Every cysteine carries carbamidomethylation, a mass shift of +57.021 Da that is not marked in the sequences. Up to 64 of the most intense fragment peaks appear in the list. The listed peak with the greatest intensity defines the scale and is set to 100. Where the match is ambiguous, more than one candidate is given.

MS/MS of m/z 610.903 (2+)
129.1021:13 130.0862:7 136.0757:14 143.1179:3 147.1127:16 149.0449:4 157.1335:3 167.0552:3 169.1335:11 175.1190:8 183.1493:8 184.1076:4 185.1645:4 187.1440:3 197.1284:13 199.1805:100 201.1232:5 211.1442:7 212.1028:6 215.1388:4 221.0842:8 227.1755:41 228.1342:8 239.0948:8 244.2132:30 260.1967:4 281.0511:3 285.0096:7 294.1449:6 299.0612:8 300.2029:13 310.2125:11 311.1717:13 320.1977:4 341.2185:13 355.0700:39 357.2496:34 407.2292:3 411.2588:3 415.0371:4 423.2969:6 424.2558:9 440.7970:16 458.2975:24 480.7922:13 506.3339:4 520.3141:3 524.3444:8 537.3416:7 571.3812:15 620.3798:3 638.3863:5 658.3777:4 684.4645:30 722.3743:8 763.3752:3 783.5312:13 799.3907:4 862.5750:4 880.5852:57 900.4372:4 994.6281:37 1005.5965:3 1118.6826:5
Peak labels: 147.1127 is y1 +K, 260.1967 is y2 +L, 357.2496 is y3 +P, 458.2975 is y4 +T, 571.3812 is y5 +L, 684.4645 is y6 +L, 783.5312 is y7 +V, 880.5852 is y8 +P, 440.7970 is y8++, 994.6281 is y9 +N, 227.1755 is b2 +LI, 341.2185 is b3 +N, 537.3416 is b5 +PV, 129.1021 is y1-H2O, 130.0862 is y1-NH3, 862.5750 is y8-H2O, 520.3141 is b5-NH3, 199.1805 is a2, 169.1335 is int(PV-CO), 183.1493 is int(PL-CO), 184.1076 is int(NP-CO), 187.1440 is int(LT-CO), 197.1284 is int(PV), 211.1442 is int(PL), 212.1028 is int(NP), 215.1388 is int(LT), 228.1342 is int(IN), 310.2125 is int(PVL), 311.1717 is int(NPV), 423.2969 is int(PVLL), 424.2558 is int(INPV), 524.3444 is int(PVLLT)
Interpretation: LINPVLLTPLK (prob. 99%)
Chemical formula: C59H105N13O14
Calculated monoisotopic mass: 1219.7904 Da
Intensity explained: 70%
Cleavages seen: 9 of 10
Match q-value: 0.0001
From protein: Ras GTPase-activating protein, putative (EHI_010720, C4LYV9)
Residues the ladder does not order: none

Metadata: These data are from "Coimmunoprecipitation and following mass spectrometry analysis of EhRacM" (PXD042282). Source species: Entamoeba histolytica HM-1:IMSS. DSP crosslinking, anti-HA agarose immunoprecipitation, HA-peptide elution; SP3 cleanup, reduction/alkylation, on-bead trypsin digestion; nanoLC C18 reverse-phase, Orbitrap Fusion Lumos DDA with HCD; Mascot/Scaffold search. Conditions of this sample: strain: HM-1:IMSS; material: trophozoites; genotype: empty vector (pEhEx-HA mock); treatment: DSP crosslinking; medium: BIS medium; extract: anti-HA co-immunoprecipitation eluate. The enzyme used for digestion was trypsin. Recorded on Orbitrap Fusion Lumos.